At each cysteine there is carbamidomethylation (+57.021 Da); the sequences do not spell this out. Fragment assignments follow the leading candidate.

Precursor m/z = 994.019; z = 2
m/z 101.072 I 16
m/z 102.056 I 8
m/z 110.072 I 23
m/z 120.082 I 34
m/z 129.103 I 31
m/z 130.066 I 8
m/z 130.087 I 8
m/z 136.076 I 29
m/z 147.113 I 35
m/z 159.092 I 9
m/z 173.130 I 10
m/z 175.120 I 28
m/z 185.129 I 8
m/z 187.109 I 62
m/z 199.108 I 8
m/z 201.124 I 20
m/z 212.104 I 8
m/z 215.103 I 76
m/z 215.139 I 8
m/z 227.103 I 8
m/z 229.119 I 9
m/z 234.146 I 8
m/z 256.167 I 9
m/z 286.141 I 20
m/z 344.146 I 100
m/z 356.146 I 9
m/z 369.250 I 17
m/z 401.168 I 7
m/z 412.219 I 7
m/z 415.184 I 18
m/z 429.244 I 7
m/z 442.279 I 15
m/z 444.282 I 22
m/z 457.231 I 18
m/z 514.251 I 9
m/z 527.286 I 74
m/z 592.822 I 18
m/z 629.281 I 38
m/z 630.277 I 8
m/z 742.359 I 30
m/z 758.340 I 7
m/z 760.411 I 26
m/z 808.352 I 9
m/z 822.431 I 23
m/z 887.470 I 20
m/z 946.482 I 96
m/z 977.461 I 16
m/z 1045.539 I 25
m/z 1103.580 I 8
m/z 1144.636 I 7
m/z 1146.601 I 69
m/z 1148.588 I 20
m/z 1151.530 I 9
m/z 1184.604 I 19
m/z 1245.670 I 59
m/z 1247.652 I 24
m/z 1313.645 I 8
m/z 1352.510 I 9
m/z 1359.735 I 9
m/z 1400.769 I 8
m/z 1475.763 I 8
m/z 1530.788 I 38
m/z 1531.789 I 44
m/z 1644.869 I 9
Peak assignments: y1 +K = 147.113, y2 +S = 234.146, y4 +PL = 444.282, y6 +CR = 760.411, y8 +GE = 946.482, y9 +V = 1045.539, y10 +T = 1146.601, y11 +V = 1245.670, y14 +GDI = 1530.788, y15^2 +I = 822.431, b2 +DV = 215.103, b3 +Q(+0.98) = 344.146, b4 +I = 457.231, b5 +G = 514.251, b6 +D = 629.281, b7 +I = 742.359, y1-18 = 129.103, y1-17 = 130.087, a2 = 187.109, internal VT-28 = 173.130, internal VT = 201.124, internal VQ(+0.98) = 229.119, internal IGD = 286.141, internal Q(+0.98)IGD = 415.184, imm. E = 102.056, y14 M+1 = 1531.789
Possible peptides:
1. DVQ(+0.98)IGDIVTVGECRPLSK | 0.99
PTMs: deamidation on Q3
Molecular formula: C84H143N23O30S
Monoisotopic mass: 1986.0092 Da
Source protein: Small ribosomal subunit protein uS17 (RPS11, P62280)
Organism: Homo sapiens
Neutral mass: 1986.023 Da
Order taken from the database: D1-V2, G11-E12, C13-R14, P15-L16

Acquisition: The biological material was derived from Homo sapiens. Single-run proteomic profiling of ovarian cancer cell lines, immortalized ovarian surface epithelial cells, primary fallopian tube epithelial cells and high-grade serous ovarian tumours. Cell lines fall into epithelial, clear cell and mesenchymal proteome groups, compared with tumour tissue. Conditions of this sample: material: cell line; strain: A2780. enzyme=trypsin. MS/MS fragmentation: HCD.